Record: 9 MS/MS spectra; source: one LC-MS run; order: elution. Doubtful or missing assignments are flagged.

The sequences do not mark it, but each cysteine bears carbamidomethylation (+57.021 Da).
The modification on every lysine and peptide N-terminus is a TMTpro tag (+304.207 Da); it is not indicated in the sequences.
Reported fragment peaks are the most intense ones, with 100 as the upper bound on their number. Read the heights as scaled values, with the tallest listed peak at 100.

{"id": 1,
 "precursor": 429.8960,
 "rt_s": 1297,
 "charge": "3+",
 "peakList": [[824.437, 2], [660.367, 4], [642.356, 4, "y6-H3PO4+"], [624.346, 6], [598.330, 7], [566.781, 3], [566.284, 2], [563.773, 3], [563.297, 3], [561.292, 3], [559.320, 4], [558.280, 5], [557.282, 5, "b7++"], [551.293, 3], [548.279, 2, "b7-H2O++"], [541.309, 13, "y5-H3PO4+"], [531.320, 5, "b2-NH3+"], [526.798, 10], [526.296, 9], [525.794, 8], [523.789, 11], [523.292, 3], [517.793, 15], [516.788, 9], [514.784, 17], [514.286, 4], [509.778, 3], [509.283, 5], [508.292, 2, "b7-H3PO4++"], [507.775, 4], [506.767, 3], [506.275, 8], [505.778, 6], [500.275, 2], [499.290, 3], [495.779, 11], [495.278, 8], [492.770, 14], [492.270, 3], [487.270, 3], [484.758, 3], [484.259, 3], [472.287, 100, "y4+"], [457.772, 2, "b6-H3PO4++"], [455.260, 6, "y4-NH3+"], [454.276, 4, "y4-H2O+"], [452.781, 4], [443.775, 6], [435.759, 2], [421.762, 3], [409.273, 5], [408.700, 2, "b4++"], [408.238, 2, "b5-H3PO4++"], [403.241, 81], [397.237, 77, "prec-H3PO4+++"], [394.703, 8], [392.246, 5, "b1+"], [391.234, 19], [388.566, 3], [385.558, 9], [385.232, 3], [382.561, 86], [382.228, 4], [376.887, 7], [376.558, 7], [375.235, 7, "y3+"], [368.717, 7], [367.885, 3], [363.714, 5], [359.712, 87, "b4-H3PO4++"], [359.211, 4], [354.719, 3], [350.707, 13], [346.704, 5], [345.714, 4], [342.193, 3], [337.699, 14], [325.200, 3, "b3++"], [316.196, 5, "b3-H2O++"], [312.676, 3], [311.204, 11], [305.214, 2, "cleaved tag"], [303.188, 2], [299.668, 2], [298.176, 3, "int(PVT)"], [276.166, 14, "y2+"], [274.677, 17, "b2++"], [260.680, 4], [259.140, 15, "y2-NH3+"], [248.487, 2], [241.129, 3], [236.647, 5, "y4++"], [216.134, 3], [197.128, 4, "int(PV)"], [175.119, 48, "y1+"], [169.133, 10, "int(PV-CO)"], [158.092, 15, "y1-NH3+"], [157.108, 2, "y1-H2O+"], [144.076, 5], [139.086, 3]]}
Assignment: SRTS(ph)PVTR
Est. probability: 65%
Other contenders: SRT(ph)SPVTR (30%)
The doubt is over which residue is modified.

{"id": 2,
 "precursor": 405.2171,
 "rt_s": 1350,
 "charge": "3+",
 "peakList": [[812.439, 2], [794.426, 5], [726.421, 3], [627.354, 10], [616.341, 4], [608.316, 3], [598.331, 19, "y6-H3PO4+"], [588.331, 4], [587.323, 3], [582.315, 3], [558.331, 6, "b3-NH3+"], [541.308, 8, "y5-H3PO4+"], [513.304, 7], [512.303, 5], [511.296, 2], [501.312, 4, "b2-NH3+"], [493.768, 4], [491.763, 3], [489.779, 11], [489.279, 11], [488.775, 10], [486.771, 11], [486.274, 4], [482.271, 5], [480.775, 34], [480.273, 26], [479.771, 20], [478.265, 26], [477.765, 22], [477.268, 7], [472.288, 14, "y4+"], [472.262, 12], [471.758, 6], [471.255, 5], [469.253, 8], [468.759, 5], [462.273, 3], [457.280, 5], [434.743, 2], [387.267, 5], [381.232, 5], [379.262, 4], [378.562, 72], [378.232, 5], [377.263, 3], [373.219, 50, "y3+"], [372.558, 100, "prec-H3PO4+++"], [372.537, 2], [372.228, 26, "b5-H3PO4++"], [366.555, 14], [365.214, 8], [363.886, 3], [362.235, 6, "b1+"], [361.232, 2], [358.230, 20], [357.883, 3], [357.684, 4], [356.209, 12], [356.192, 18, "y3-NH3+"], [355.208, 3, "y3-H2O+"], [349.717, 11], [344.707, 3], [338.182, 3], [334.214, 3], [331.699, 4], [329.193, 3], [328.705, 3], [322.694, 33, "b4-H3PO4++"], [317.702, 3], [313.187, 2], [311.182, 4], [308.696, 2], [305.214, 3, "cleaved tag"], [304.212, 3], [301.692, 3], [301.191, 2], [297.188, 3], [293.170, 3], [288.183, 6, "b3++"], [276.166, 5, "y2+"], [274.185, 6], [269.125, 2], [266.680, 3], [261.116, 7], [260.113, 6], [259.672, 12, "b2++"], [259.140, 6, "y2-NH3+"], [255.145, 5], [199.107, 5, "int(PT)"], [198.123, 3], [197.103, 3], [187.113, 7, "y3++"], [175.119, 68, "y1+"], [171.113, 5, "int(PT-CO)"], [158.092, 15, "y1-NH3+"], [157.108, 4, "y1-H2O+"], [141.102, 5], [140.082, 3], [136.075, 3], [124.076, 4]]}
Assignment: GRGS(ph)VPTR
Est. probability: 99%
Explained intensity: 43% | Backbone bonds with an ion: 7 of 7

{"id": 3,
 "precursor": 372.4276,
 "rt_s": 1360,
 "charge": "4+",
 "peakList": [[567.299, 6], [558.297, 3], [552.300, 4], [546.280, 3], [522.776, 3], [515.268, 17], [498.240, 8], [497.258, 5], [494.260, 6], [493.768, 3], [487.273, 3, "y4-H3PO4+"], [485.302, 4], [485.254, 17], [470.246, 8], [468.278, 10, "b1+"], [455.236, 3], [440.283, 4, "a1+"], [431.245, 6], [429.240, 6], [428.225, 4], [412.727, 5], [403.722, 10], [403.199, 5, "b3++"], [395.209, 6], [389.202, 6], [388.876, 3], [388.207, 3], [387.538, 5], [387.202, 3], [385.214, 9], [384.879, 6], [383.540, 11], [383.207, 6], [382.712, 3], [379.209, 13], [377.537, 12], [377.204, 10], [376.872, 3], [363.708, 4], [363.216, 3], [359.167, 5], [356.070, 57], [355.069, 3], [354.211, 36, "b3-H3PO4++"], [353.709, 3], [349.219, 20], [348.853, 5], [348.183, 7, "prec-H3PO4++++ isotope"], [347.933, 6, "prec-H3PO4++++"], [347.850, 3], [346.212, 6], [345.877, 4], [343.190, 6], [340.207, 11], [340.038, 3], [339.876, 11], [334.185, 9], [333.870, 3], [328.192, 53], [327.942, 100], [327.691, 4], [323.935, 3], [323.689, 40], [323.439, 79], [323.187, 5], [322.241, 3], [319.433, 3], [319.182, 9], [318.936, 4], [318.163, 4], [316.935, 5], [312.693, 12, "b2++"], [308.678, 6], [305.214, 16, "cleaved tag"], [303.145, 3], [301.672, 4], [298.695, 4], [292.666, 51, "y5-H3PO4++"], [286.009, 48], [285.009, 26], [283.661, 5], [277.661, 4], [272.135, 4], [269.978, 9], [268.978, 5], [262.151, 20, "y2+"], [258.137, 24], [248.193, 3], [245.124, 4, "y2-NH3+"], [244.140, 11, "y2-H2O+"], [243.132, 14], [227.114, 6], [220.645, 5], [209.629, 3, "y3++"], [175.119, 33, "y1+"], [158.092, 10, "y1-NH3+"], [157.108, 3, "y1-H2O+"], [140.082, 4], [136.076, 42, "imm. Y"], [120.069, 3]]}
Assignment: YRT(ph)PS(ph)RSR
Est. probability: 95%
Explained intensity: 24% | Backbone bonds with an ion: 6 of 7

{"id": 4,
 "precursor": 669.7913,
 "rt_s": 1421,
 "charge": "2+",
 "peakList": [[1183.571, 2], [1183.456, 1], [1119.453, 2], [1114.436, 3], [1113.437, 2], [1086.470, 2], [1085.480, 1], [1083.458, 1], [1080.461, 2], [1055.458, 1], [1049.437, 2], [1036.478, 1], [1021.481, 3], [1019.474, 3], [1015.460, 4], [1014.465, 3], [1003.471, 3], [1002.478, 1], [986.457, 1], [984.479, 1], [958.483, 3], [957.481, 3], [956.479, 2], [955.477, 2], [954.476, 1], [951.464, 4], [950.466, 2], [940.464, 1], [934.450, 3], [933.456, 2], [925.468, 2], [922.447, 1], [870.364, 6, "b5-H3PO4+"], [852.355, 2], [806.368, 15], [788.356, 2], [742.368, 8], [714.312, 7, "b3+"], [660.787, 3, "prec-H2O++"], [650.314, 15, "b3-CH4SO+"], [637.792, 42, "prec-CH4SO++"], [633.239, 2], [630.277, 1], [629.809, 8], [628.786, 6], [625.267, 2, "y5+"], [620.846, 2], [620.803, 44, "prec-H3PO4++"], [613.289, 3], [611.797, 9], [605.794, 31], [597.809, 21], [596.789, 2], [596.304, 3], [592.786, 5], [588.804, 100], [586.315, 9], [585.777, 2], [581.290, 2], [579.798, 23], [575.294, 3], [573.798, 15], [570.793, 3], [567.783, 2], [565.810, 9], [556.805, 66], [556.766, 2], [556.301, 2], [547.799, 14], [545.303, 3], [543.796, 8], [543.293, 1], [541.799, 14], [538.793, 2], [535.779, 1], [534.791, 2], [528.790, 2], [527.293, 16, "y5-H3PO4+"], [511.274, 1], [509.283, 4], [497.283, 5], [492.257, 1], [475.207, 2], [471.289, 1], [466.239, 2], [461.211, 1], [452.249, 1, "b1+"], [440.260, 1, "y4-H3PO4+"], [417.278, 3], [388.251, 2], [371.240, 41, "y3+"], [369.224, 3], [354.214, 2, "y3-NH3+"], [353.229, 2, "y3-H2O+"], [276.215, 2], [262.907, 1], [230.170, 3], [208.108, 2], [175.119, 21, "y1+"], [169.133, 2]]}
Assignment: M(ox)M(ox)DSS(ph)PVR
Est. probability: 95%
Explained intensity: 29% | Backbone bonds with an ion: 4 of 7

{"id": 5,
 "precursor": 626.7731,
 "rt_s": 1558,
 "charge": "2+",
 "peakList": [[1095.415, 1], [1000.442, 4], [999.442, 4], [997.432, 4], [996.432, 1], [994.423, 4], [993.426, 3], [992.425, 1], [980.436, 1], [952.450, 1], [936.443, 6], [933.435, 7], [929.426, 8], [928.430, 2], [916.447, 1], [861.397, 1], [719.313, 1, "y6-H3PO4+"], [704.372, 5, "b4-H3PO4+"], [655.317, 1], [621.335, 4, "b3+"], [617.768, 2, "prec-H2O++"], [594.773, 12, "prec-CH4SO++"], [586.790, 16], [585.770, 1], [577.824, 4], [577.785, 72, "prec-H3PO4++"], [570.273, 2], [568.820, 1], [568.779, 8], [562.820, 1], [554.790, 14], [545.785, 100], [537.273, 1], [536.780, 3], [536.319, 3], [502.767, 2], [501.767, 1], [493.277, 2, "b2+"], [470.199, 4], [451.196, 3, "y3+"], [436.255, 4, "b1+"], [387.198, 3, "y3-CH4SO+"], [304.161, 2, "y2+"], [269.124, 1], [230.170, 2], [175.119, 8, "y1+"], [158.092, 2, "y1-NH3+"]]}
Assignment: MGQT(ph)M(ox)ER
Est. probability: 99%
Explained intensity: 36% | Backbone bonds with an ion: 6 of 6

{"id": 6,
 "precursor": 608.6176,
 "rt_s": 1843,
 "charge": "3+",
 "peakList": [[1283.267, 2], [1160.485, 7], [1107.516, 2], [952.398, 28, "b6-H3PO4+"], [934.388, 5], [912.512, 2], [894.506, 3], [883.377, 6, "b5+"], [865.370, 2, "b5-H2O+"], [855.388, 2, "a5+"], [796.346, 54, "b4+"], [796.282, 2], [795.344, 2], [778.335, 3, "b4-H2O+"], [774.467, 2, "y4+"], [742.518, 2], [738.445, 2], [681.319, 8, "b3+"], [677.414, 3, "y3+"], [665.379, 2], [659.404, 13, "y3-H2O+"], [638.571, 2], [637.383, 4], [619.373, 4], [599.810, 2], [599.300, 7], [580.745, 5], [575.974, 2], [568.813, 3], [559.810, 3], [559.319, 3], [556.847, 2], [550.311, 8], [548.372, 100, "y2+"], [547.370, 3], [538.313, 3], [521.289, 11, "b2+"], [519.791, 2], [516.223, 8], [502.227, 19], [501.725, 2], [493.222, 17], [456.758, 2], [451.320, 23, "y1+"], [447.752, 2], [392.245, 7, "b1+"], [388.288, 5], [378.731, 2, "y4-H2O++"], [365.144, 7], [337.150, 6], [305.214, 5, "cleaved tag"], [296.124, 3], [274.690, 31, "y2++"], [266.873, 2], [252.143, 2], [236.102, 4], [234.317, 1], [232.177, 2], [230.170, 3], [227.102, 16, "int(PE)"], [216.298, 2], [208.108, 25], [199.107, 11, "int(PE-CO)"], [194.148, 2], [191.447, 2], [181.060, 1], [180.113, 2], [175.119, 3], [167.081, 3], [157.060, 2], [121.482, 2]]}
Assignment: SECDSS(ph)PEPK
Est. probability: 99%
Explained intensity: 61% | Backbone bonds with an ion: 9 of 9

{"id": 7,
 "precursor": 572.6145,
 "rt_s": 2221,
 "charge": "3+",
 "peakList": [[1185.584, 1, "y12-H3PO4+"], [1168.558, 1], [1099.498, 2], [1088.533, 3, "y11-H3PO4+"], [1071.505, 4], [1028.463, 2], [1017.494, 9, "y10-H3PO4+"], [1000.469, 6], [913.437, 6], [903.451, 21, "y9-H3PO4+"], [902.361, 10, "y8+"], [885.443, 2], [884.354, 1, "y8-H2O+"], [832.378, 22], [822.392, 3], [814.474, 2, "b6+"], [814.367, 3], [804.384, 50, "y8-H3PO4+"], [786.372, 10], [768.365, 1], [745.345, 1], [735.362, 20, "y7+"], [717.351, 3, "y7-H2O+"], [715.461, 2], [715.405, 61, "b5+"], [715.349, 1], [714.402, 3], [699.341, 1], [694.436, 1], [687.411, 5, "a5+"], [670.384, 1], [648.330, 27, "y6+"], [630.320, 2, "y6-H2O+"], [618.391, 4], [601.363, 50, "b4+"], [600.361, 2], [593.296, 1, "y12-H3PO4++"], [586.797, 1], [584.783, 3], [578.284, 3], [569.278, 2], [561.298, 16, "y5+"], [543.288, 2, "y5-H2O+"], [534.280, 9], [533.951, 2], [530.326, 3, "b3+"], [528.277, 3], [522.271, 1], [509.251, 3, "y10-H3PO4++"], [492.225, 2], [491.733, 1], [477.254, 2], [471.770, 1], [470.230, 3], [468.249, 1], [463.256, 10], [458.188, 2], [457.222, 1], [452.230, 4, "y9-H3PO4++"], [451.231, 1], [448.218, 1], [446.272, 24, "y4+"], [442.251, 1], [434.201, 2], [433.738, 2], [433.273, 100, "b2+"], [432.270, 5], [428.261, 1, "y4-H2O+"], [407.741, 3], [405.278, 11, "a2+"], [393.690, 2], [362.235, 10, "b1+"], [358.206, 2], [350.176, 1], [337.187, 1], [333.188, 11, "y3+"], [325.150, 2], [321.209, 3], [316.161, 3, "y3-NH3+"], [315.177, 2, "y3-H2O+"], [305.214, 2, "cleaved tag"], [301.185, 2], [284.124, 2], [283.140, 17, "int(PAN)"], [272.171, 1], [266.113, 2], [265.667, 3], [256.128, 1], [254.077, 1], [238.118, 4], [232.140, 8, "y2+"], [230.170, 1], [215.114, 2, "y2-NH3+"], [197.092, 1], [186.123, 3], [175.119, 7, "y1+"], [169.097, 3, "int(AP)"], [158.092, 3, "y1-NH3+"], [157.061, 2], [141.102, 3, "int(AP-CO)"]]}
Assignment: GAPANVS(ph)SSDLTGR
Est. probability: 98%
Explained intensity: 74% | Backbone bonds with an ion: 13 of 13

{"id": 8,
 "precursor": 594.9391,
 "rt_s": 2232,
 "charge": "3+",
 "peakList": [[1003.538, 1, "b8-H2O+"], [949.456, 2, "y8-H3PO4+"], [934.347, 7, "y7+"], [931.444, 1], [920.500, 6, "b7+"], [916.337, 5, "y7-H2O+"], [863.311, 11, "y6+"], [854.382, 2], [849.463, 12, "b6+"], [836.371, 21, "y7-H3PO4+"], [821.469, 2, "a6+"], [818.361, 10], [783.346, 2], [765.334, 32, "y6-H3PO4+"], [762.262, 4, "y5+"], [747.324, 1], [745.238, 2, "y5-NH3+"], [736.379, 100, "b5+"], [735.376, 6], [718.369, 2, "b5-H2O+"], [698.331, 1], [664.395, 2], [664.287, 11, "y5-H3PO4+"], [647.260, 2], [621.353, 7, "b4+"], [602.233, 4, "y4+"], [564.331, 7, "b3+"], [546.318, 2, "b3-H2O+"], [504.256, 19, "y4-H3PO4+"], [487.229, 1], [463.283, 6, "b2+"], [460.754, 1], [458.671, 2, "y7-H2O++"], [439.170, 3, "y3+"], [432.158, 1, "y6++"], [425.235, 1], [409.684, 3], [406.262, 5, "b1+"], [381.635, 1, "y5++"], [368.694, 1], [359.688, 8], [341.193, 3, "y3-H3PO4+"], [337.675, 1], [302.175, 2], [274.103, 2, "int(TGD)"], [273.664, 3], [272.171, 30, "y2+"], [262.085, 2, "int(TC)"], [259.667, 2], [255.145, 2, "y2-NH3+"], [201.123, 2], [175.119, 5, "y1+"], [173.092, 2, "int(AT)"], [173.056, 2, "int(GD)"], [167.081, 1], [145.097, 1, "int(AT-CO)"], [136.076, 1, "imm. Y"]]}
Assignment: TGTGDIATCYS(ph)PR
Est. probability: 99%
Explained intensity: 86% | Backbone bonds with an ion: 12 of 12

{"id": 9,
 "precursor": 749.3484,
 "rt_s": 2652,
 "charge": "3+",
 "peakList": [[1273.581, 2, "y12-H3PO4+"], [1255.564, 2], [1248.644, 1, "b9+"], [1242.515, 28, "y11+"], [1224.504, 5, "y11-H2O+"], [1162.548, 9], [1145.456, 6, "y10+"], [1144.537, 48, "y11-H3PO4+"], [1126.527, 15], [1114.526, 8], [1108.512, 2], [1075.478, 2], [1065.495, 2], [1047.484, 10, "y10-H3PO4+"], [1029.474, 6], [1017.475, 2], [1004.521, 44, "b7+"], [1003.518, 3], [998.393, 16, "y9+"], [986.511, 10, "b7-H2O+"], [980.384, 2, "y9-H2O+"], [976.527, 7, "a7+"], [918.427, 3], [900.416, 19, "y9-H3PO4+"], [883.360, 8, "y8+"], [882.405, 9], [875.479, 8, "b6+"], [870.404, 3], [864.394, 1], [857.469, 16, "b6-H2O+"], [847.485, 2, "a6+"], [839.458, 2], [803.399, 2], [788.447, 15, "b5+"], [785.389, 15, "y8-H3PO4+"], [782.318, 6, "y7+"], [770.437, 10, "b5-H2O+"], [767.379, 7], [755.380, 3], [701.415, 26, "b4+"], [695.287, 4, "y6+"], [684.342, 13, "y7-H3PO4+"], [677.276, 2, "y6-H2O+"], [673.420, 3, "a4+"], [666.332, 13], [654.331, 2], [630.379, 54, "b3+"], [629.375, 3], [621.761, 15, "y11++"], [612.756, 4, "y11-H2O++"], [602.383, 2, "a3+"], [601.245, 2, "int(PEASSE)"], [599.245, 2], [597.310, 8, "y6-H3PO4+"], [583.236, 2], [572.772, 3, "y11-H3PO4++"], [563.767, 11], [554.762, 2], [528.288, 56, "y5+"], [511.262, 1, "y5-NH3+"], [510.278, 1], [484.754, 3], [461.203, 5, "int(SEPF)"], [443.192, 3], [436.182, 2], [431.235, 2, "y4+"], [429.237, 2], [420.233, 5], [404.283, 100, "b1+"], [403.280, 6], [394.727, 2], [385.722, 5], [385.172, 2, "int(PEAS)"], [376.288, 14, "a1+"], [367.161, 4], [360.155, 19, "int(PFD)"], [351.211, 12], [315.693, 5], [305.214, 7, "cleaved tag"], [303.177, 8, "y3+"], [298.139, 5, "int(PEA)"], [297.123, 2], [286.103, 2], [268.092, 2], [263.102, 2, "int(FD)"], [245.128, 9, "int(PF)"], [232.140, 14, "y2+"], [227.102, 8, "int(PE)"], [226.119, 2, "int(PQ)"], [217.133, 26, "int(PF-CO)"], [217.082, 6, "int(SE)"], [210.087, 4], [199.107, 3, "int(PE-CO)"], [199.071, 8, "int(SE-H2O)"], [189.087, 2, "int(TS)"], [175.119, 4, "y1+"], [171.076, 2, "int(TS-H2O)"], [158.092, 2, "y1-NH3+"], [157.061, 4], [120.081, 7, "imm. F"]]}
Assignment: VPEASSEPFDTSS(ph)PQAGR
Est. probability: 99%
Explained intensity: 80% | Backbone bonds with an ion: 16 of 17

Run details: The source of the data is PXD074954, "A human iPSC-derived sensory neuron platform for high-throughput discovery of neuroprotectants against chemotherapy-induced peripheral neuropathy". Sample origin: Homo sapiens. Sample details: run type: fraction series; extract: Fe-NTA phosphopeptide enrichment; fraction: 21. Peptides were generated by digestion with trypsin. These are HCD spectra acquired on Orbitrap Ascend.